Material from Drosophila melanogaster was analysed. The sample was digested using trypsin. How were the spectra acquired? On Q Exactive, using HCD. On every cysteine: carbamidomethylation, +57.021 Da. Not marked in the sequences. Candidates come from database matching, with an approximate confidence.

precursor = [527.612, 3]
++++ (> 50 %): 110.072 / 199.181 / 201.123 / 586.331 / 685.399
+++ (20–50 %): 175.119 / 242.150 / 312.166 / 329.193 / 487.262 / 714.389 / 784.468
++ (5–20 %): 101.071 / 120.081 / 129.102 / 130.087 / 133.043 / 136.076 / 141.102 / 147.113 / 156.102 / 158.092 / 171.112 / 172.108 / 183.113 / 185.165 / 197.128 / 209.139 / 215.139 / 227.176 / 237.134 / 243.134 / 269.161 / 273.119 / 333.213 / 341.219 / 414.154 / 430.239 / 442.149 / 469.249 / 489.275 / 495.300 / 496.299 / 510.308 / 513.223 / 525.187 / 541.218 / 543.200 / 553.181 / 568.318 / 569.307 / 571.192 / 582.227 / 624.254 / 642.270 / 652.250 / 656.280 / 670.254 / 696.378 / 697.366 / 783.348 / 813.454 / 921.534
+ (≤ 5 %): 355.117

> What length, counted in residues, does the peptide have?
15 residues.

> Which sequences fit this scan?
ILESGCHVVVGTPGR [99%]

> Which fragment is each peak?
{"586.331": "y6", "685.399": "y7", "199.181": "a2", "110.072": "immonium H", "784.468": "y8", "312.166": "y3-NH3", "487.262": "y5", "175.119": "y1", "329.193": "y3", "227.176": "b2", "209.139": "HV-CO internal", "921.534": "y9", "442.149": "SGCH internal", "237.134": "HV internal", "133.043": "immonium C(cam)", "215.139": "LE-CO internal", "569.307": "y6-NH3", "469.249": "y5-H2O", "158.092": "y1-NH3", "243.134": "LE internal", "430.239": "y4", "568.318": "y6-H2O", "355.117": "GCH internal"}

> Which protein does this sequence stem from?
Eukaryotic initiation factor 4A (eIF4A, Q02748), residues 144 to 158; number of other genes with the same peptide: 1.